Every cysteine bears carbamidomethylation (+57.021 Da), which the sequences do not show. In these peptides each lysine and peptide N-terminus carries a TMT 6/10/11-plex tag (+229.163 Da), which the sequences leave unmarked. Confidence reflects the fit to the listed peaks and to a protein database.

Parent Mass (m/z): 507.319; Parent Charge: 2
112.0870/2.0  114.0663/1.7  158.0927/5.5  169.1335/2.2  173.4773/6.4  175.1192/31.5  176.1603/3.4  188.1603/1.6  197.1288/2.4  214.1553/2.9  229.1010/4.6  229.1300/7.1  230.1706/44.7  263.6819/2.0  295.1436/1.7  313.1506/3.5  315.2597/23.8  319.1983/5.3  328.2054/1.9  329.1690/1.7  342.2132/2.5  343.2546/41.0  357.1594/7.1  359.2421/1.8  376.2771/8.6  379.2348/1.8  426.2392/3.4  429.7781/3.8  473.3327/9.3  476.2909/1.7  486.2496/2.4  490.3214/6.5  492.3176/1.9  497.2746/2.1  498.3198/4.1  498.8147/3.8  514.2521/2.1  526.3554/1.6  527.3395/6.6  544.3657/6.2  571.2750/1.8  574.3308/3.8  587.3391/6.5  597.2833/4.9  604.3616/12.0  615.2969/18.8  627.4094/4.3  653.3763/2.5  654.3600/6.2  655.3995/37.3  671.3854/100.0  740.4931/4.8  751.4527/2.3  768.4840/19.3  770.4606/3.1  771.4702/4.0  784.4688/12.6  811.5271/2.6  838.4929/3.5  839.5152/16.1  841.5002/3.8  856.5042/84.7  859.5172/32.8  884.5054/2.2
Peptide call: LPSQLAR
Reliability: near certain
Close rivals: nothing close
Mods: only the fixed ones
Formula: C42[13C]4H81N12[15N]O12
Calculated monoisotopic mass: 1012.6232 Da
Matched intensity: 56%
Bonds covered: 6 of 6
From protein: AP-1 complex subunit gamma (CHLRE_16g676650v5, A0A2K3CVC5)
Residues: 542-548
Species: Chlamydomonas reinhardtii
Neutral mass: 1012.623 Da
Fragment assignments: 175.1192 = y1, 359.2421 = y3, 574.3308 = y5, 671.3854 = y6, 343.2546 = b1, 527.3395 = b3, 655.3995 = b4, 768.4840 = b5, 839.5152 = b6, 158.0927 = y1-NH3, 229.1300 = y2-NH3, 342.2132 = y3-NH3, 653.3763 = y6-H2O, 654.3600 = y6-NH3, 751.4527 = b5-NH3, 315.2597 = a1, 740.4931 = a5, 811.5271 = a6, 498.3198 = parent-H2O^2, 313.1506 = PSQ internal, 497.2746 = PSQLA internal, 112.0870 = imm(R-NH3), 230.1706 = tag ion

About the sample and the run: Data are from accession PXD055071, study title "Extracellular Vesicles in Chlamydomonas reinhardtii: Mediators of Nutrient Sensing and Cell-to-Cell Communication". Source species: Chlamydomonas reinhardtii. The sample: material: extracellular vesicles from culture medium. Digested with trypsin. MS2 spectra: HCD, acquired on Orbitrap Fusion.